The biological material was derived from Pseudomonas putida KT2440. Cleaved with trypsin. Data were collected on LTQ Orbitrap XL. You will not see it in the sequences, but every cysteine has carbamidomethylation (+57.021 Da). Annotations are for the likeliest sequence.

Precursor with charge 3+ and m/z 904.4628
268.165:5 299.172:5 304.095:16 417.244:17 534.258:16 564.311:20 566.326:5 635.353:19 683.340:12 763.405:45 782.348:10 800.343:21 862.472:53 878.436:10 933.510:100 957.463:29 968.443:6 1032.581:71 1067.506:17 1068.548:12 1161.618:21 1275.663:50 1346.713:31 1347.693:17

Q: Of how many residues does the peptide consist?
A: Residues: 27.

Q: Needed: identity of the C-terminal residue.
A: The residue is arginine (R).

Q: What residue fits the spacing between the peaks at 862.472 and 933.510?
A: It works out to 71.038, which fits alanine (A) (residue mass 71.037).

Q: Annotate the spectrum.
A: y3 (417.244) | y4 (564.311) | y5 (635.353) | y6 (763.405) | y7 (862.472) | y8 (933.510) | y9 (1032.581) | y10 (1161.618) | y11 (1275.663) | y12 (1346.713) | b9 (800.343) | b11 (968.443) | b12 (1067.506) | b9-H2O (782.348) | int(PAV) (268.165) | int(LNA) (299.172) | int(PAVLNA) (566.326)

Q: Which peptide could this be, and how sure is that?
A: {"QAAEAGNSAPAVLNAANEVAVQAFLER": 0.99}